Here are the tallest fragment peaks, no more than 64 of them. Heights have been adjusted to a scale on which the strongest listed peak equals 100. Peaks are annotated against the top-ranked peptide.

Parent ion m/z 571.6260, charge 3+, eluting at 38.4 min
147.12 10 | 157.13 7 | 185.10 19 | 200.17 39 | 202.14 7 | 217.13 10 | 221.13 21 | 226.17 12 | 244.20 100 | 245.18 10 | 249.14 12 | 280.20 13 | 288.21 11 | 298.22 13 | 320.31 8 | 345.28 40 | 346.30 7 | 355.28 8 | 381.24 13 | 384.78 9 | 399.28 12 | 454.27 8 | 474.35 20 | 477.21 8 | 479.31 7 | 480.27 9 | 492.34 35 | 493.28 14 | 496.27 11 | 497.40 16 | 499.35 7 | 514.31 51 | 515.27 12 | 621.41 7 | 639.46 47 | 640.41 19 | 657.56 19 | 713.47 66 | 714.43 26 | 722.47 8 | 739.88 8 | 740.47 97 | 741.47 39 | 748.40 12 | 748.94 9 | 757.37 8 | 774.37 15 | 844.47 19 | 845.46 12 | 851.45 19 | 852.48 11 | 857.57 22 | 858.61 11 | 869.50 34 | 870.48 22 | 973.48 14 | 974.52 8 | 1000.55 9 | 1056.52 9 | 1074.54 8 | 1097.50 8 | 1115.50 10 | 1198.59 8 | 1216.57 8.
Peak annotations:
  147.12 y1
  200.17 b2
  226.17 y2-H2O
  244.20 y2
  249.14 b5 2+
  280.20 b3-NH3
  320.31 y5 2+
  345.28 y3
  474.35 y4-H2O
  479.31 b5-H2O
  480.27 b5-NH3
  492.34 y4
  493.28 y4 13C
  497.40 b5
  621.41 y5-H2O
  639.46 y5
  640.41 y5 13C
  713.47 b7
  714.43 b7 13C
  722.47 y6-H2O
  740.47 y6
  741.47 y6 13C
  748.40 y13-H2O 2+
  757.37 y13 2+
  844.47 b8
  845.46 b8 13C
  851.45 y7-H2O
  852.48 y7-H2O 13C
  869.50 y7
  870.48 y7 13C
  973.48 b9
  974.52 b9 13C
  1000.55 y8
  1056.52 b10-H2O
  1074.54 b10
  1097.50 y9-H2O
  1115.50 y9
  1198.59 y10-H2O
  1216.57 y10
Matches:
#1 AKPSITDMETFFTPK - 99%
Modified residues: none | Elemental formula: C78H121N17O24S | Theoretical neutral mass: 1711.8491 Da | Share of listed intensity explained: 73% | Backbone bonds with an ion: 11 of 14 | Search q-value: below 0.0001 | Protein match: 3-hydroxypropionate--CoA ligase [ADP-forming] (Nmar_1309, A9A2G6) | Taxon: Nitrosopumilus maritimus

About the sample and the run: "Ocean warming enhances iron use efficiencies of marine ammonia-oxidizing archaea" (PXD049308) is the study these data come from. Organism: Nitrosopumilus maritimus SCM1. Conditions of this sample: strain: SCM1; material: whole cells; medium: trace metal clean medium with 1 mM ammonia. Proteolytic enzyme: trypsin. Mass spectrometer: Orbitrap Fusion. Low-resolution MS/MS; allow 0.5 m/z on fragment masses.